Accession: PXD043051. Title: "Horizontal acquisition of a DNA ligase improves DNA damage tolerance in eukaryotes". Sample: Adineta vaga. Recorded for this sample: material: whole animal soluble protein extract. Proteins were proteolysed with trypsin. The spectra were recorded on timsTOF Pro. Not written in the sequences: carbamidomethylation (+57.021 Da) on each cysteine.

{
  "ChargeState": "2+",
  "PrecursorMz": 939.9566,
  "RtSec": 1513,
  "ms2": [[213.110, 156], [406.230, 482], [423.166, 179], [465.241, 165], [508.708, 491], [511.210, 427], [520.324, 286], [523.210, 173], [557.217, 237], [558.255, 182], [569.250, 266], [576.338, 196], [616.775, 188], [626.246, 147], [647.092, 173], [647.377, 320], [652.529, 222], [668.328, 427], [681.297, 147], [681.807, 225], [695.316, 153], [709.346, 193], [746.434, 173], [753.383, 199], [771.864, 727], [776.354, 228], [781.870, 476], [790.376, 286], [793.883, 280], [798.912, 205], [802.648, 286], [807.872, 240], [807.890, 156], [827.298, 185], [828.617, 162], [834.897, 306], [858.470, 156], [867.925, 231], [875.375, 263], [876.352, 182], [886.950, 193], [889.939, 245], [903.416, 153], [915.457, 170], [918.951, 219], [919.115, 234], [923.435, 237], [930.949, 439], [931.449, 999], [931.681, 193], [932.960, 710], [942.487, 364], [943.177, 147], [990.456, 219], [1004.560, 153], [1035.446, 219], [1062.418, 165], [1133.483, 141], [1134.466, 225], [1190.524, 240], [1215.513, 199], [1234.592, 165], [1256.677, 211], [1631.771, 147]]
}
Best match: CVNHNHNWAVAGLSATK
Probability: 99%
Alternative assignments: none
Formula: C80H123N27O24S | Calculated mass: 1877.8955 Da | Share of listed intensity explained: 33% | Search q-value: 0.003 | Observed mass: 1877.899 Da | Residues the ladder does not order: C1-N3, N5-N7, G12-L13, S14-A15, T16-K17
Fragment assignments:
precursor-NH3++: 931.449
b14-H2O++: 771.864
y4+: 406.230
precursor-H2O++: 930.949
b4+: 511.210
y7+: 647.377
b15-NH3++: 807.872
y14++: 753.383
b10-NH3+: 1215.513
y6+: 576.338
b10++: 616.775
b7+: 876.352
b8-NH3++: 523.210
y8+: 746.434
b8+: 1062.418
b15+: 1631.771
b9+: 1133.483